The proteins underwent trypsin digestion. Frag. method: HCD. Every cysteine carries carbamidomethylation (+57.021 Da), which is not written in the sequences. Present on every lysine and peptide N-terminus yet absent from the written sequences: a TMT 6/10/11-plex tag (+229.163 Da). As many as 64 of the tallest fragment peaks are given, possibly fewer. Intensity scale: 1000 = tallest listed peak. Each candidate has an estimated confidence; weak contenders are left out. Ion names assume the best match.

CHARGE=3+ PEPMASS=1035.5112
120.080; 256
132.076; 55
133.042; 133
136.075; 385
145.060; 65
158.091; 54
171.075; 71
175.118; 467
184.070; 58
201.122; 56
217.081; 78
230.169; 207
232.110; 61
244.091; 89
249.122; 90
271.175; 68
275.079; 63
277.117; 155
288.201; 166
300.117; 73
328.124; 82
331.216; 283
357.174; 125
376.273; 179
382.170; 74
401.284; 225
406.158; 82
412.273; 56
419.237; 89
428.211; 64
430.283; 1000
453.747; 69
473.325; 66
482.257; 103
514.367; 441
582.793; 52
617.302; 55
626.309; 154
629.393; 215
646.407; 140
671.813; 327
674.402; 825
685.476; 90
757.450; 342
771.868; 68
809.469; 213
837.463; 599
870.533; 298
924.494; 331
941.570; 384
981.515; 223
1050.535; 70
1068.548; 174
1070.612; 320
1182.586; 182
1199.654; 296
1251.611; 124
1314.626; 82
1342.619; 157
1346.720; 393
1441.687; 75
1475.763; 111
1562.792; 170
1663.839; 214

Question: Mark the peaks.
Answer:
mz,ion
120.080,Imm-F
133.042,Imm-C(cam)
136.075,Imm-Y
145.060,internal-SG
158.091,y1-NH3+
175.118,y1+
201.122,internal-VT
217.081,internal-SE
230.169,whole tag
244.091,internal-QD
249.122,internal-EF-CO
271.175,y2-NH3+
275.079,internal-NC
277.117,internal-EF
288.201,y2+
331.216,b1+
357.174,internal-IQD
401.284,y3+
406.158,internal-EFE
412.273,b2-H2O+
428.211,internal-AIQD
430.283,b2+
514.367,y4+
629.393,y5+
646.407,a4+
674.402,b4+
757.450,y6+
809.469,a5+
837.463,b5+
870.533,y7+
924.494,b6+
941.570,y8+
981.515,b7+
1050.535,b8-H2O+
1068.548,b8+
1070.612,y9+
1182.586,b9+
1199.654,y10+
1314.626,a10+
1342.619,b10+
1346.720,y11+
1441.687,b11+
1475.763,y12+
1562.792,y13+
1663.839,y14+

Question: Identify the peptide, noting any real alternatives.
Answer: TVPFYSGSNCVTSEFEEAIQDIILR - confident

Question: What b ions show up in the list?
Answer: b1, b2, b4, b5, b6, b7, b8, b9, b10 and b11.

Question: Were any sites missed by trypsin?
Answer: None present.

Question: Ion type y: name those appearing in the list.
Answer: y1, y2, y3, y4, y5, y6, y7, y8, y9, y10, y11, y12, y13 and y14.